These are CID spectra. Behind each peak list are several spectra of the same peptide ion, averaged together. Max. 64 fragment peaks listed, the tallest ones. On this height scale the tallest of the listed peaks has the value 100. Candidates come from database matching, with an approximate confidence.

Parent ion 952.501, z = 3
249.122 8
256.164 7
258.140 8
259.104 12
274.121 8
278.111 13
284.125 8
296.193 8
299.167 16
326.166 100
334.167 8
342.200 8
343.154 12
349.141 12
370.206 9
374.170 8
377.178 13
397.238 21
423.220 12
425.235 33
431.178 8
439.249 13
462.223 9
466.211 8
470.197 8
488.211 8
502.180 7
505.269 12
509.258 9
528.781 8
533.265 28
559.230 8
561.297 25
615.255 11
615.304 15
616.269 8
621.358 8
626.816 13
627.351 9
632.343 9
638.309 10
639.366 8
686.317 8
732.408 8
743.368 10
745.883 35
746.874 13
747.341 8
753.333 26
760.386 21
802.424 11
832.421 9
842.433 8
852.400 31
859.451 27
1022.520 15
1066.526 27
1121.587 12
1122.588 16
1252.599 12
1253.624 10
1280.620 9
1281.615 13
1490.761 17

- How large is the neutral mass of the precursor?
  With 1.00728 as the proton mass, (m/z − 1.00728) × 3 = 2854.481 Da.

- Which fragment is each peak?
  y3+ +FEK (423.220) | y5+ +NT (638.309) | y6+ +D (753.333) | y7+ +V (852.400) | y9+ +IT (1066.526) | y11+ +DV (1280.620) | y13+ +PL (1490.761) | y13++ (745.883) | y14++ +L (802.424) | b3+ +ALA (256.164) | b4+ +N (370.206) | b5+ +Y (533.265) | b6+ +V (632.343) | b7+ +Q (760.386) | b8+ +V (859.451) | b9+ +Y (1022.520) | b10+ +V (1121.587) | y2-H2O+ (258.140) | b6-NH3+ (615.304) | b7-NH3+ (743.368) | b8-NH3+ (842.433) | a5+ (505.269) | int. TF (249.122) | int. NY (278.111) | int. LAN (299.167) | int. PLD (326.166) | int. NYV (377.178) | int. PLDV (425.235) | int. LPLD (439.249) | int. LANY (462.223) | int. PLDVIT (639.366) | b10+ M+1 (1122.588) | y11+ M+1 (1281.615)

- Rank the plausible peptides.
  * ALANYVQVYVMLPLDVITVDNTFEK - 99%

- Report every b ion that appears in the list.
  b3, b4, b5, b6, b7, b8, b9 and b10.